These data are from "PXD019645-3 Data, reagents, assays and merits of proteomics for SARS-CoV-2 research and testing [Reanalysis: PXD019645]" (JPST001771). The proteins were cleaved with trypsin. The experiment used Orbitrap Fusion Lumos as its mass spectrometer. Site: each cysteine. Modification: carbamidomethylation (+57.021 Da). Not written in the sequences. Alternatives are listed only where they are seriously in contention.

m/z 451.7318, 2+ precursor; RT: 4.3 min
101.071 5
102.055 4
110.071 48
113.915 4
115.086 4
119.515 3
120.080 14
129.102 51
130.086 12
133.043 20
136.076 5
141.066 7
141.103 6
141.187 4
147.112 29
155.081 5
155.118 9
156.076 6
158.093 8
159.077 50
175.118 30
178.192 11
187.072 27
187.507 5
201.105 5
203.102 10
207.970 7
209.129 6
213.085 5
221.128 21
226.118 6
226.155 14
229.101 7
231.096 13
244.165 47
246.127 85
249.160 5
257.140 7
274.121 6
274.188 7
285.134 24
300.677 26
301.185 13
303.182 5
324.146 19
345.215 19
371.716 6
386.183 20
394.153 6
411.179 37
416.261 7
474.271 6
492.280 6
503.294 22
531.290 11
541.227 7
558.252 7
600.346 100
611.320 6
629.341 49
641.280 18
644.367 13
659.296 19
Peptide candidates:
#1 CLHFTPK [99%]
PTMs: only the fixed ones
Molecular formula: C41H63N11O10S
Theoretical neutral mass: 901.4480 Da
Error: +1.1 ppm
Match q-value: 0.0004
Order not shown by the fragments: none
Matched peaks: y1 147.112; y2 244.165; y3 345.215; y4 492.280; y5 629.341; y6++ 371.716; b2 274.121; b3 411.179; b4 558.252; b5 659.296; y1-H2O 129.102; y1-NH3 130.086; y2-H2O 226.155; y4-H2O 474.271; y5-H2O 611.320; b5-H2O 641.280; a1 133.043; a2 246.127; int. HF-CO 257.140; int. HF 285.134; int. HFT 386.183; immonium H 110.071; immonium F 120.080